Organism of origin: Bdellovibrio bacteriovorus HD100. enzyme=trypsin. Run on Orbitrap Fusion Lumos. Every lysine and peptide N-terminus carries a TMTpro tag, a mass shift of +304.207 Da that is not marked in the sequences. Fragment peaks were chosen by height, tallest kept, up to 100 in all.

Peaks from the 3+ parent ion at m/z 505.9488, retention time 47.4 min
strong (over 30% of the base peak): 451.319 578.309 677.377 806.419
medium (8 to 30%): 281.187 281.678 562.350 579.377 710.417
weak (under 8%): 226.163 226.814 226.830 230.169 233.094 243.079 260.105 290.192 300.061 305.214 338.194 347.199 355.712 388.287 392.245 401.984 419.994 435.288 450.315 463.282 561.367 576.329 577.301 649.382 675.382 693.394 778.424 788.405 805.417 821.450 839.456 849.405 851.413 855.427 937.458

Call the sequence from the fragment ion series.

With m/z 505.9488 and charge 3+, the precursor has a neutral mass of 1514.825 Da.

y ladder as read from the C-terminus, with water plus a proton (19.018) as the base:
y1 451.319: +432.301 = K(+304.21)
y2 579.377: +128.058 = Q
y3 710.417: +131.040 = M
y4 839.456: +129.039 = E
Gap from the last y ion to MH+: 676.38 = a mass that would fit W + W, after taking off the terminal +304.21

For the b series, read from the N-terminus and start from a proton (1.007):
b1 392.245: +391.238 = S with the terminal +304.21
b2 463.282: +71.037 = A
b3 578.309: +115.027 = D
b4 677.377: +99.068 = V
b5 806.419: +129.042 = E
b6 937.458: +131.039 = M
The gap from the last b ion to the whole peptide (MH+, less water) is 560.36, which corresponds to a gap consistent with K(+304.21) + Q

Sequence matched: SADVEMQK (theoretical mass 1514.826 Da).

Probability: 99%
Fragment assignments:
ion	m/z
y1++	226.163
internal MQ	260.105
y2-NH3++	281.678
y2++	290.192
cleaved tag	305.214
y3-NH3++	347.199
y3++	355.712
b1+	392.245
a2+	435.288
y1+	451.319
b2+	463.282
y2-H2O+	561.367
y2-NH3+	562.350
b3+	578.309
y2+	579.377
a4+	649.382
b4+	677.377
y3-NH3+	693.394
y3+	710.417
a5+	778.424
b5-H2O+	788.405
b5+	806.419
y4-H2O+	821.450
y4+	839.456
b6+	937.458